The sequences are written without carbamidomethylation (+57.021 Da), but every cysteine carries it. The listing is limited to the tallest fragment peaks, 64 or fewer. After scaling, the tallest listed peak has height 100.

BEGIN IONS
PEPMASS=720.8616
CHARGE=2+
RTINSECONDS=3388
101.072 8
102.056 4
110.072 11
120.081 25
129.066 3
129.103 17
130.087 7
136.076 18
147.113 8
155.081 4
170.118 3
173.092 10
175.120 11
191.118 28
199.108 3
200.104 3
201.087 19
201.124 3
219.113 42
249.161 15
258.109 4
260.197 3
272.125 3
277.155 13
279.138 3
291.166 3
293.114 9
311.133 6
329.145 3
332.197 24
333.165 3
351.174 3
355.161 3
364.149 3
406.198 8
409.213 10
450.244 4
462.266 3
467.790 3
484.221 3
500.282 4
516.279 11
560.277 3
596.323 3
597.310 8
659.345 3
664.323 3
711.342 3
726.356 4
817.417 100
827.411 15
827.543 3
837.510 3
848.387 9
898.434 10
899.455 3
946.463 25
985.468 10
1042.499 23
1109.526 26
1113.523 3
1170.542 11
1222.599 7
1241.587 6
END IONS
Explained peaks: y1 +R = 175.120; y8 = 817.417; y8(2+) = 409.213; y9 +E = 946.463; y10 +Y = 1109.526; y11 +L = 1222.599; b2 +AF = 219.113; b3 +L = 332.197; a2 = 191.118; PT internal = 199.108; QA internal = 200.104; LY-CO internal = 249.161; LY internal = 277.155; YE internal = 293.114; LYE internal = 406.198; Imm-Q = 101.072; Imm-E = 102.056; Imm-F = 120.081; Imm-Y = 136.076
Best hit: AFLYEPTTQASGR (probable)
Monoisotopic mass: 1439.7045 Da
Error: +2.9 ppm
Explained intensity: 58%
Bond coverage: 5 of 12
Protein: Histone-lysine N-methyltransferase, H3 lysine-36 specific (NSD1, Q96L73)
Location: 2546-2558
Neutral mass: 1439.709 Da

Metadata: Organism(s): Homo sapiens. Experimental condition: treatment: SP1 motif DNA; method: label-free; digestion: trypsin and LysC. Peptides were produced with trypsin as the protease. Frag. method: HCD.